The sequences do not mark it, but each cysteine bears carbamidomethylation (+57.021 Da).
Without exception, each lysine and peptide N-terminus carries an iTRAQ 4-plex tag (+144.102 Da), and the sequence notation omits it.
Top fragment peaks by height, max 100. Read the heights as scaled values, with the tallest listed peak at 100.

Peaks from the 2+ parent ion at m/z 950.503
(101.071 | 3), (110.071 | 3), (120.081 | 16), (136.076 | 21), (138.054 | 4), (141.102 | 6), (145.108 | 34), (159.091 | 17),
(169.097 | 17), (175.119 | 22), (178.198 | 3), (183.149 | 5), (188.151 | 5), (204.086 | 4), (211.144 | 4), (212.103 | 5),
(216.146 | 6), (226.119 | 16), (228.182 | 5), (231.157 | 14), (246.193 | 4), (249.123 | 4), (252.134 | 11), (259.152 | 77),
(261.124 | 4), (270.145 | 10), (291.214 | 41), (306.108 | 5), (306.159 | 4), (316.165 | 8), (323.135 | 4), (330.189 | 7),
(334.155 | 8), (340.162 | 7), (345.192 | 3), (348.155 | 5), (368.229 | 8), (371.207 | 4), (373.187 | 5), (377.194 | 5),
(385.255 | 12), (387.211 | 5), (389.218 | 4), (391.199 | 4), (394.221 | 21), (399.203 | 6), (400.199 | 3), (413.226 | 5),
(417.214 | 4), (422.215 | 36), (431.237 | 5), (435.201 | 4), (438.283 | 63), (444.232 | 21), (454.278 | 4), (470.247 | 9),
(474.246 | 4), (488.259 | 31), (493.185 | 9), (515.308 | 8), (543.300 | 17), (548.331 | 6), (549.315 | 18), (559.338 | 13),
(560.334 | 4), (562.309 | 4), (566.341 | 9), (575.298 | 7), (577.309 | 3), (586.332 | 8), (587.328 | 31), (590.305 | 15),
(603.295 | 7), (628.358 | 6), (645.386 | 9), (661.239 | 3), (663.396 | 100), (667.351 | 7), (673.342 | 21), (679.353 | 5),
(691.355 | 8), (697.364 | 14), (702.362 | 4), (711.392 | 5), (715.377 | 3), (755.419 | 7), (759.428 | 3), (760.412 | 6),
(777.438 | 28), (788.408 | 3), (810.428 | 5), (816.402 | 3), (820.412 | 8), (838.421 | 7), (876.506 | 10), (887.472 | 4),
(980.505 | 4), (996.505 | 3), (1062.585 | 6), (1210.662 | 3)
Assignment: NYPATFWVNPQFK (0.99)
Modifications: only the fixed ones | Molecular formula: C87[13C]6H130N20[15N]2O21 | Monoisotopic mass: 1898.9923 Da | Matched intensity: 65% | Backbone bonds with an ion: 11 of 12 | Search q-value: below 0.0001 | Protein: Calpain-1 catalytic subunit (Capn1, O35350) | Position in protein: 386-398 | Precursor neutral mass: 1898.991 Da | Residues whose order the peaks leave open: P3-A4
Marked peaks:
y1	291.214
y2	438.283
y3	566.341
y4	663.396
y5	777.438
y6	876.506
y7	1062.585
b1	259.152
b2	422.215
b4	590.305
b5	691.355
b6	838.421
y3-18	548.331
y3-17	549.315
y4-18	645.386
y5-17	760.412
b5-18	673.342
b6-18	820.412
a1	231.157
a2	394.221
a4	562.309
a6	810.428
int. PA-28	141.102
int. PA	169.097
int. NP	212.103
int. PQ	226.119
int. TF	249.123
int. PAT-18	252.134
int. YP	261.124
int. PAT	270.145
int. FW-28	306.159
int. FW	334.155
int. NPQ	340.162
int. PQF	373.187
int. WVN	400.199
int. PATF	417.214
int. TFW	435.201
int. PATFW	603.295
int. PATFWV	702.362
immonium Q	101.071
immonium F	120.081
immonium Y	136.076
immonium W	159.091
cleaved tag	145.108

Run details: The origin of the sample is Mus musculus. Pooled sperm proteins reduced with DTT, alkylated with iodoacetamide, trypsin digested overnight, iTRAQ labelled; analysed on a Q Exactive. Conditions of this sample: material: sperm; itraq mix: Cmtm4 knockout and wild type. Digestion enzyme: trypsin. Spectra were acquired on Q Exactive.